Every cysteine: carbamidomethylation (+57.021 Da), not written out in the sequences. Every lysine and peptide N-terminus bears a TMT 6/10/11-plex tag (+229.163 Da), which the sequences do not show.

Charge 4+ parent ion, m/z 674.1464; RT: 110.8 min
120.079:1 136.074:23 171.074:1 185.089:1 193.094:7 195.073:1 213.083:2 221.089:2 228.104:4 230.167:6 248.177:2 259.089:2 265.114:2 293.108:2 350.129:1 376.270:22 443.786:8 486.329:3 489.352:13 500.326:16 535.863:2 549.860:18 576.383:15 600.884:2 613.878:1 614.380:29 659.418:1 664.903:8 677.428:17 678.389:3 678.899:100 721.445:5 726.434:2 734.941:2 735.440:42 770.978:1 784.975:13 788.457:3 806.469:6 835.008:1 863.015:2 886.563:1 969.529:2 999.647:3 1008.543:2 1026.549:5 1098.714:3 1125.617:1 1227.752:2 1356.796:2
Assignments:
| m/z | ion |
|---|---|
| 136.074 | imm. Y |
| 193.094 | int(GY-CO) |
| 221.089 | int(GY) |
| 230.167 | intact tag |
| 259.089 | int(EE) |
| 265.114 | int(YE-CO) |
| 293.108 | int(YE) |
| 350.129 | int(GYE) |
| 376.270 | y1 |
| 443.786 | b4 2+ |
| 489.352 | y2 |
| 500.326 | b5 2+ |
| 549.860 | b6 2+ |
| 576.383 | y3 |
| 614.380 | b7 2+ |
| 659.418 | y4-H2O |
| 677.428 | y4 |
| 678.899 | b8 2+ |
| 726.434 | b9-H2O 2+ |
| 735.440 | b9 2+ |
| 784.975 | b10 2+ |
| 788.457 | y5-H2O |
| 806.469 | y5 |
| 863.015 | b12 2+ |
| 886.563 | b4 |
| 969.529 | y6 |
| 999.647 | b5 |
| 1008.543 | y7-H2O |
| 1026.549 | y7 |
| 1098.714 | b6 |
| 1125.617 | y8 |
| 1227.752 | b7 |
| 1356.796 | b8 |
First choice: EKVAIVEELVVGYETSLK (confidence 0.98)
Elemental formula: C115[13C]12H212N23[15N]3O36; Calculated mass: 2692.5871 Da; Intensity explained: 90%; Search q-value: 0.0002; Protein match: N-alpha-acetyltransferase 15, NatA auxiliary subunit (Naa15, Q80UM3); Residues: 337-354; Taxon: Mus musculus; Measured neutral mass: 2692.556 Da; Residues whose order the peaks leave open: E1-A4

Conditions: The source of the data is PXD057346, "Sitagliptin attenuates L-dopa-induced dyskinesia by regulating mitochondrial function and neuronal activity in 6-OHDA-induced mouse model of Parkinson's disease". In terms of species, the sample is from Mus musculus. Recorded for this sample: run type: fraction series; material: striatum; mixed conditions: vehicle + L-dopa and sitagliptin + L-dopa; fraction: fraction 09. The peptides result from digestion with trypsin. The instrument in this experiment was Orbitrap Exploris 240; ions were fragmented by HCD.